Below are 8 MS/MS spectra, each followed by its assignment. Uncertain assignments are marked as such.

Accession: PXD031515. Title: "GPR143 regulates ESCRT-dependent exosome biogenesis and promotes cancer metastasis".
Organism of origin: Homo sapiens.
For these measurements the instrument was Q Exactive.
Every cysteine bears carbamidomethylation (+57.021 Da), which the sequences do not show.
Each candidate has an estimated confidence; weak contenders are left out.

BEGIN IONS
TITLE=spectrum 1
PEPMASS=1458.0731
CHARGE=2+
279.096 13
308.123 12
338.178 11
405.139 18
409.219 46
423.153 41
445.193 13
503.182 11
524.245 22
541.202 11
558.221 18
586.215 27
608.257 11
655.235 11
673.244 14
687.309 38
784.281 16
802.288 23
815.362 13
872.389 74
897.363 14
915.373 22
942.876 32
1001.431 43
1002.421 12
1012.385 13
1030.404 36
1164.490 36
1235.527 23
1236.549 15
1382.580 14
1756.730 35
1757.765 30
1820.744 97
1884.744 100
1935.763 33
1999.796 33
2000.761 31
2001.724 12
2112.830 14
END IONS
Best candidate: SGYDYSELDPEM[Oxidation]EM[Oxidation]AYEGQYDAYR with an M+1 precursor 99%
Bond coverage: 17 of 23; Protein: A-kinase anchor protein 8-like (AKAP8L, Q9ULX6); Position in protein: 142-165; Residues whose order the peaks leave open: S1-Y3, P10-E13, Y23-R24
Explained peaks: y2 = 338.18; y3 = 409.22; y4 = 524.25; y5 = 687.31; y6 = 815.36; y7 = 872.39; y8 = 1001.43; y9 = 1164.49; y10 = 1235.53; y11 = 1382.58; y15 = 1884.74; y15^2 = 942.88; y16 = 1999.80; y17 = 2112.83; b3 = 308.12; b4 = 423.15; b5 = 586.22; b6 = 673.24; b7 = 802.29; b8 = 915.37; b9 = 1030.40; y15-CH4SO = 1820.74; y16-CH4SO = 1935.76; b4-H2O = 405.14; b6-H2O = 655.24; b7-H2O = 784.28; b8-H2O = 897.36; b9-H2O = 1012.39; a5 = 558.22; int YD = 279.10; int SELD = 445.19; int PEM[Oxidation]E = 503.18; y8 iso1 = 1002.42; y10 iso1 = 1236.55

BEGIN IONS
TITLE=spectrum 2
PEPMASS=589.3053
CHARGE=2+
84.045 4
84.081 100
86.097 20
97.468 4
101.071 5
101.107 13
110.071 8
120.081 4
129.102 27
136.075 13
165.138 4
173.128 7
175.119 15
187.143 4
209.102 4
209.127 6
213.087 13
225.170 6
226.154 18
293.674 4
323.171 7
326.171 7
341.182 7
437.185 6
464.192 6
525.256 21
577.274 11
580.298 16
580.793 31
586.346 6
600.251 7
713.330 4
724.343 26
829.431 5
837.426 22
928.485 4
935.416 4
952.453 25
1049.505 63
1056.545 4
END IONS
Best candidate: KPDLFLCER 99%
Bond coverage: 7 of 8; Protein: Importin-13 (IPO13, O94829); Position in protein: 804-812; Residues whose order the peaks leave open: C7-E8
Explained peaks: y1 = 175.12; y3 = 464.19; y4 = 577.27; y5 = 724.34; y6 = 837.43; y7 = 952.45; y8 = 1049.51; y8^2 = 525.26; b2 = 226.15; b3 = 341.18; b2-NH3 = 209.13; b3-H2O = 323.17; a1 = 101.11; p-H2O^2 = 580.30; p-NH3^2 = 580.79; int PD = 213.09; int PDL = 326.17; imm E-H2O = 84.05; imm K-NH3 = 84.08; imm L/I = 86.10; imm F = 120.08

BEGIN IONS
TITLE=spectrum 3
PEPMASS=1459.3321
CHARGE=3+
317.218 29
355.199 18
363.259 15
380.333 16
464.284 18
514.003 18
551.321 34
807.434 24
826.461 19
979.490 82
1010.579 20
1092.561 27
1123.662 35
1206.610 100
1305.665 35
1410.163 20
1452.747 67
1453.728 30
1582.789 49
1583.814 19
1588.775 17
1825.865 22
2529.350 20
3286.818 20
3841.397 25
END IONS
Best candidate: not identified

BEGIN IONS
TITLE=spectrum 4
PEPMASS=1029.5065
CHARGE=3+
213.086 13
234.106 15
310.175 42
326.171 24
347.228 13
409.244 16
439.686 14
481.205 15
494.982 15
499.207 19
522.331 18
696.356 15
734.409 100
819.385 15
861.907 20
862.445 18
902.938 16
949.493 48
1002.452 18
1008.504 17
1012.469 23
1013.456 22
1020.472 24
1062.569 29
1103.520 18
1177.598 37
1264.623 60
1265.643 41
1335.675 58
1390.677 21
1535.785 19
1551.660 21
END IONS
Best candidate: TPDGQGLSTYKELCSLASDLSQPDLVYK with an M+1 precursor 99%
Bond coverage: 16 of 27; Protein: Proteasome adapter and scaffold protein ECM29 (ECPAS, Q5VYK3); Position in protein: 1057-1084; Residues whose order the peaks leave open: T1-Q5, L7-Y10, K11-L13, P23-D24, Y27-K28
Explained peaks: y2 = 310.18; y3 = 409.24; y4 = 522.33; y6 = 734.41; y7 = 862.45; y8 = 949.49; y9 = 1062.57; y10 = 1177.60; y11 = 1264.62; y12 = 1335.68; y14 = 1535.79; y22^2 = 1265.64; b5 = 499.21; b10 = 1020.47; b13 = 1390.68; b15^2 = 819.39; b19^2 = 1012.47; b5-H2O = 481.21; b10-H2O = 1002.45; b17-NH3^2 = 902.94; b21-H2O^2 = 1103.52; int PD = 213.09; int PDL = 326.17

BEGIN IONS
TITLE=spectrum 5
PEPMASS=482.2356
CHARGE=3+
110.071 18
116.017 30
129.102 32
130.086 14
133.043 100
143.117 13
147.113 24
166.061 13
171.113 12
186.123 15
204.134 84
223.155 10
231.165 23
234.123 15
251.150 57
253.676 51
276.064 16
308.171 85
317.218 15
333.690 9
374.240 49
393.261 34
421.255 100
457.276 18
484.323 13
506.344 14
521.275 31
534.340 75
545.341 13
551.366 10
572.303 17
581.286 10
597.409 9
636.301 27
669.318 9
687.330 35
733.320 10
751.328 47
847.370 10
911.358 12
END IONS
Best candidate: LHGILCDDM[Oxidation]GLGK 99%
Bond coverage: 11 of 12; Protein: TATA-binding protein-associated factor 172 (BTAF1, O14981); Position in protein: 1285-1297; Residues whose order the peaks leave open: L1-H2
Explained peaks: y1 = 147.11; y2 = 204.13; y3 = 317.22; y4 = 374.24; y5 = 521.28; y6 = 636.30; y7 = 751.33; y8 = 911.36; b2 = 251.15; b3 = 308.17; b4 = 421.26; b5 = 534.34; y1-H2O = 129.10; y1-NH3 = 130.09; y2-H2O = 186.12; y5-CH4SO = 457.28; y6-CH4SO = 572.30; y7-CH4SO = 687.33; y7-H2O = 733.32; y8-CH4SO = 847.37; a2 = 223.16; a4 = 393.26; a5 = 506.34; int GI-CO = 143.12; int GI = 171.11; int CD = 276.06; imm H = 110.07; imm C(cam) = 133.04

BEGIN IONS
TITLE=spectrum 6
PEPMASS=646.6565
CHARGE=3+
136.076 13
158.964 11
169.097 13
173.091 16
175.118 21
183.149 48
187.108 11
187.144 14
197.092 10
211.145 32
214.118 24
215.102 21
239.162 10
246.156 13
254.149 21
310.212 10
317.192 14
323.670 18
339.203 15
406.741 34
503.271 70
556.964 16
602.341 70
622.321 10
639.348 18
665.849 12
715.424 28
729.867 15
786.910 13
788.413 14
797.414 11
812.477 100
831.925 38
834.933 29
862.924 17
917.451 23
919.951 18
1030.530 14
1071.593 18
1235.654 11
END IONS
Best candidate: VNCSDKYGTTPLVWAAR 99%
Bond coverage: 10 of 16; Protein: Kinase D-interacting substrate of 220 kDa (KIDINS220, Q9ULH0); Position in protein: 163-179; Residues whose order the peaks leave open: C3-Y7, G8-T10
Explained peaks: y1 = 175.12; y2 = 246.16; y3 = 317.19; y4 = 503.27; y5 = 602.34; y6 = 715.42; y7 = 812.48; y7^2 = 406.74; y10 = 1071.59; y15^2 = 862.92; y16^2 = 919.95; b2 = 214.12; b2-NH3 = 197.09; int PL-CO = 183.15; int PL = 211.15; int PLV = 310.21; imm Y = 136.08

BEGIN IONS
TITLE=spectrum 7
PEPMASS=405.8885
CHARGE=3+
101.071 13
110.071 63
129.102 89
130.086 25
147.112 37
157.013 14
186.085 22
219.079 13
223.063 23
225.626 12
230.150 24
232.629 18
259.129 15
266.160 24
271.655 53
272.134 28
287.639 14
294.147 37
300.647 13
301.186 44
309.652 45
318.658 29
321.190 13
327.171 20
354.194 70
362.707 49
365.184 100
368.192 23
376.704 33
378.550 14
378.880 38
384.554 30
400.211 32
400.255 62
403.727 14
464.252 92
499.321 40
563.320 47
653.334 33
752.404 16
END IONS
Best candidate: HKTTGQVVAM[Oxidation]K 99%
Bond coverage: 6 of 10; Protein: Cyclin-dependent kinase 1 (CDK1, P06493); Position in protein: 23-33; Residues whose order the peaks leave open: H1-K2, T3-Q6
Explained peaks: y1 = 147.11; y2 = 294.15; y3 = 365.18; y4 = 464.25; y4^2 = 232.63; y5 = 563.32; b2 = 266.16; b6 = 653.33; b6^2 = 327.17; b7 = 752.40; b7^2 = 376.70; y1-H2O = 129.10; y1-NH3 = 130.09; y2-CH4SO = 230.15; y3-CH4SO = 301.19; y4-CH4SO = 400.26; y5-CH4SO = 499.32; b4-H2O^2 = 225.63; b6-NH3^2 = 318.66; b7-NH3^2 = 368.19; p-CH4SO^3 = 384.55; p-NH3^3 = 400.21; int GQ = 186.09; int AM[Oxidation] = 219.08; imm Q = 101.07; imm H = 110.07

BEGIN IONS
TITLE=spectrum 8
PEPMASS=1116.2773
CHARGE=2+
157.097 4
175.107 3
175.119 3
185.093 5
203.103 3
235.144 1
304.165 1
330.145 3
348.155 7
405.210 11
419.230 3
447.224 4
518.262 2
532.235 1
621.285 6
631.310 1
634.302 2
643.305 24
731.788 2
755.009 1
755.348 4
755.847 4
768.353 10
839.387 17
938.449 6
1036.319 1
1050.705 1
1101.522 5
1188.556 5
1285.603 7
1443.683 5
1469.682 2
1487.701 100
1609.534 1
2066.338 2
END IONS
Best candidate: no confident match